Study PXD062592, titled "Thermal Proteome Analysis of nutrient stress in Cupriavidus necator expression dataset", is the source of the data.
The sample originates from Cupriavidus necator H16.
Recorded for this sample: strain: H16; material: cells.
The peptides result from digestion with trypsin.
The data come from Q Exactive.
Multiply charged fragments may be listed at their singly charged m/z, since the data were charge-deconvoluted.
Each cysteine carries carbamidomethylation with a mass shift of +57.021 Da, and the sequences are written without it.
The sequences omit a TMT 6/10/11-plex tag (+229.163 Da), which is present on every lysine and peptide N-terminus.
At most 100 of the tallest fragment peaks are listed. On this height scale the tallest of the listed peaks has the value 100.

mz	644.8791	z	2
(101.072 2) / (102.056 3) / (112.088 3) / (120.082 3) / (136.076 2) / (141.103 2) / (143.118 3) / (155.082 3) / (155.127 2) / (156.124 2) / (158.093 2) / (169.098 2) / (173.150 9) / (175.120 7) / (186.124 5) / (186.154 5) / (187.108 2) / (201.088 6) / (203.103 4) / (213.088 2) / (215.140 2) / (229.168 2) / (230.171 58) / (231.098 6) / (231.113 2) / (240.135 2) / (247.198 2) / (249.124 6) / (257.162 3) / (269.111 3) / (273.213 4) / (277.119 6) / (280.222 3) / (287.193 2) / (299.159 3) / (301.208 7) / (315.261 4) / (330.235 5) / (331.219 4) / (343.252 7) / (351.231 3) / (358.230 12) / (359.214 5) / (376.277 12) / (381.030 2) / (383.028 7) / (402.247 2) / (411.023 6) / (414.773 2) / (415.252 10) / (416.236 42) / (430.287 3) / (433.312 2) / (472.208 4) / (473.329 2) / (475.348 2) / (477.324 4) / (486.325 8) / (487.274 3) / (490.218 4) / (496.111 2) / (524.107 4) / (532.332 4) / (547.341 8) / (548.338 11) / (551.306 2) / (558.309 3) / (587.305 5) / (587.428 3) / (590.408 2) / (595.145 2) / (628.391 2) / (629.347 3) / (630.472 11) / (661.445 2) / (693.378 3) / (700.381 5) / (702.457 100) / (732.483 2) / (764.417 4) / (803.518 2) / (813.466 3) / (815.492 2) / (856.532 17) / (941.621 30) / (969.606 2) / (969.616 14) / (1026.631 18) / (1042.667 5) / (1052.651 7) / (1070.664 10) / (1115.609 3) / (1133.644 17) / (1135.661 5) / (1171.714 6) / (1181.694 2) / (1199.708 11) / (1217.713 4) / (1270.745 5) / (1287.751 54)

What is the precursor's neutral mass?
The m/z less the proton mass (1.00728), all multiplied by 2, is 1287.744 Da.

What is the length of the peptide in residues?
The peptide is 8 residues long.

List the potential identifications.
KDPGLTEA, 0.98

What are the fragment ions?
102.06 immonium E, 201.09 y2-H2O, 230.17 tag ion, 587.31 y6, 587.43 b1, 702.46 b2, 856.53 b4, 941.62 a5, 969.62 b5, 1042.67 a6, 1052.65 b6-H2O, 1070.66 b6, 1171.71 a7, 1181.69 b7-H2O, 1199.71 b7

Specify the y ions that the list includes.
y6.

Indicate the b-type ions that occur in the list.
b1, b2, b4, b5, b6 and b7.

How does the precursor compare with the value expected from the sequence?
Computed m/z 644.8793, giving -0.3 ppm error.

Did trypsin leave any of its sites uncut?
After K1; 1 in total.